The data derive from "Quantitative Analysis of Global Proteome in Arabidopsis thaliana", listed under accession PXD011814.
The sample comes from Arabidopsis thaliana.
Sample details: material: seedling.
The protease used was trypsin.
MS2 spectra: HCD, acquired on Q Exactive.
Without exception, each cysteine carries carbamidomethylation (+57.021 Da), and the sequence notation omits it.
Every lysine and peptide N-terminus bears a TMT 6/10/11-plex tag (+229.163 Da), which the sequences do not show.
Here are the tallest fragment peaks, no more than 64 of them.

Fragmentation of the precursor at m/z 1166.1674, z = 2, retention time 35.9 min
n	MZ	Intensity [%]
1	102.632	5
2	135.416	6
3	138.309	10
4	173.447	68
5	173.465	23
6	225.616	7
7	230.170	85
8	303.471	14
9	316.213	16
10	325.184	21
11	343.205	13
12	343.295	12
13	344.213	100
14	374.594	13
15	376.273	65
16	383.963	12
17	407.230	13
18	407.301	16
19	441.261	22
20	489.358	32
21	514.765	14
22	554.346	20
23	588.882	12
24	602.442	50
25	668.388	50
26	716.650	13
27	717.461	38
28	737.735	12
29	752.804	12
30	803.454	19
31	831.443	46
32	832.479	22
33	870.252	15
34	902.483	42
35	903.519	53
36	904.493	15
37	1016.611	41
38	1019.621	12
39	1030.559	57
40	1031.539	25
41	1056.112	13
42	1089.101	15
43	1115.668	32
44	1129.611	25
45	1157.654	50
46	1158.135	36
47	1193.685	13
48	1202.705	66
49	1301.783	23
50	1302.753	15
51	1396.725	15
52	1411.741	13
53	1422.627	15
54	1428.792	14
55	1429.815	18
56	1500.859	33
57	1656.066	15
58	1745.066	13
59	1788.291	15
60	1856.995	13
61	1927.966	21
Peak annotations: 376.273 y1 | 489.358 y2 | 602.442 y3 | 717.461 y4 | 903.519 y6 | 1016.611 y7 | 1115.668 y8 | 1202.705 y9 | 1301.783 y10 | 1429.815 y11 | 1500.859 y12 | 832.479 y13++ | 344.213 b1 | 441.261 b2 | 554.346 b3 | 668.388 b4 | 831.443 b5 | 902.483 b6 | 1030.559 b7 | 1129.611 b8 | 1428.792 b11 | 1411.741 b11-NH3 | 316.213 a1 | 803.454 a5 | 1157.654 precursor-NH3++ | 325.184 internal PLN | 230.170 tag ion
First choice: NPLNYAQVSVLADDILK
Est. probability: 99%
Could also be: none
Molecular formula: C100[13C]8H177N23[15N]2O31
Calculated mass: 2330.3251 Da
Intensity explained: 66%
Cleavages seen: 15 of 16
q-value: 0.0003
Neutral mass: 2330.320 Da